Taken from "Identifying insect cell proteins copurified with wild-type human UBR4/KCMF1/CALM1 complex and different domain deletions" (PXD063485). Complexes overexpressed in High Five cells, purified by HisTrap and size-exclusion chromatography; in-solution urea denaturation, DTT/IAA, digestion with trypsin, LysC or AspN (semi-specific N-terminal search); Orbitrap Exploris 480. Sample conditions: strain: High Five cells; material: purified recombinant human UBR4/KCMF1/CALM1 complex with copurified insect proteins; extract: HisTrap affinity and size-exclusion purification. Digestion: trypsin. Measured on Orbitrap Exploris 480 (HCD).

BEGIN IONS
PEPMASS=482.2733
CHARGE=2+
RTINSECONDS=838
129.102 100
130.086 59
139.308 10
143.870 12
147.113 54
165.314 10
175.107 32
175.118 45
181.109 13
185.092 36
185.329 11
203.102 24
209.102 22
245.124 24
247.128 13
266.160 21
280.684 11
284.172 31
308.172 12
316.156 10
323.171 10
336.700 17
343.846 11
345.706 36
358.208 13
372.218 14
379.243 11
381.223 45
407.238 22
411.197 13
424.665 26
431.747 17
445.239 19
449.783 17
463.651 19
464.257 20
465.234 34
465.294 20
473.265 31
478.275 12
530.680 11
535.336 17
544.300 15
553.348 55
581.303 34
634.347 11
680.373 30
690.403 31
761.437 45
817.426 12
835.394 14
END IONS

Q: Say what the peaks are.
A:
147.113,y1 +K
284.172,y2 +H
553.348,y5 +GLV
690.403,y6 +H
345.706,y6^2
761.437,y7 +A
381.223,y7^2
431.747,y8^2 +T
203.102,b2 +TT
411.197,b4 +AH
581.303,b6 +GL
680.373,b7 +V
817.426,b8 +H
129.102,y1-H2O
130.086,y1-NH3
266.160,y2-H2O
185.092,b2-H2O
175.107,a2
473.265,prec-H2O^2
181.109,int. AH-CO
209.102,int. AH
308.172,int. HGL
407.238,int. HGLV

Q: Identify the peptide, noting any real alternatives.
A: TTAHGLVHK
Confidence in the match: 99%